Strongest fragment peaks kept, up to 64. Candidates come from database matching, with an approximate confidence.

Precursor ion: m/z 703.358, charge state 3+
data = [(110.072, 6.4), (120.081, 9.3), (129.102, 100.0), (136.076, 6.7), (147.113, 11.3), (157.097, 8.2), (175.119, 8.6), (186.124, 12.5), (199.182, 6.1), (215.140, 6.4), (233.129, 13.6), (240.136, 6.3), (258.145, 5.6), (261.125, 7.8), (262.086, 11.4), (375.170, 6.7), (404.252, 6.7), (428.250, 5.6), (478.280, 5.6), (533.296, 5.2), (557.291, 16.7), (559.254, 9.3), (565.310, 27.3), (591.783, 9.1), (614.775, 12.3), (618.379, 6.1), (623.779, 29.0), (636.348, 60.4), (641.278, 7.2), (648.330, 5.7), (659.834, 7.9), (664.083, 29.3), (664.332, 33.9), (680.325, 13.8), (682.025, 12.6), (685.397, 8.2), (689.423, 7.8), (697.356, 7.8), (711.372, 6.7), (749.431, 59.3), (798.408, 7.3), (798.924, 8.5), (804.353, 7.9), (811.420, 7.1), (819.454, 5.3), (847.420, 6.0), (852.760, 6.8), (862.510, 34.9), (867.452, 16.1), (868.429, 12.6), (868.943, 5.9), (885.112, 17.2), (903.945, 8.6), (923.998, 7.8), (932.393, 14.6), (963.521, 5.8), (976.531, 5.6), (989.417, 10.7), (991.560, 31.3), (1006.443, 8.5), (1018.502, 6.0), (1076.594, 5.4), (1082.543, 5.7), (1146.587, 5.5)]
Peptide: M[+15.9949]NLHEYQGKEILASFGVR (very strong, 99%)
Theoretical neutral mass: 2107.0521 Da
Matched intensity: 64%
Backbone bonds with an ion: 13 of 17
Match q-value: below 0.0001
Protein: Succinate--CoA ligase [ADP-forming] subunit beta (sucC, F0RFX9)
Taxon: Cellulophaga lytica
Residues whose order the peaks leave open: M1-N2, Y6-Q7, F15-V17
Marked peaks:
imm H 110.072
imm F 120.081
GV-CO internal 129.102
imm Y 136.076
GV internal 157.097
y1 175.119
GK internal 186.124
KE-H2O internal 240.136
KE internal 258.145
b2 262.086
b3 375.170
GKEI internal 428.250
y4 478.280
b9²⁺ 559.254
y5 565.310
b10-H2O²⁺ 614.775
b10²⁺ 623.779
y6 636.348
b5 641.278
b11²⁺ 680.325
parent-CH4SO³⁺ 682.025
parent-H2O³⁺ 697.356
y7 749.431
y14²⁺ 798.924
y8 862.510
y15²⁺ 867.452
y16²⁺ 923.998
b7 932.393
b8 989.417
y9 991.560

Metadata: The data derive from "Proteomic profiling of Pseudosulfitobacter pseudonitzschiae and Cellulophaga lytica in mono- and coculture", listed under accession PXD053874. Organisms in this study: Cellulophaga lytica and Pseudosulfitobacter pseudonitzschiae. Sample conditions: material: cells from agar colonies; medium: RMAR agar (1.2% agar). Proteins were cut into peptides with trypsin. Run on Orbitrap Exploris 480, fragmented with HCD.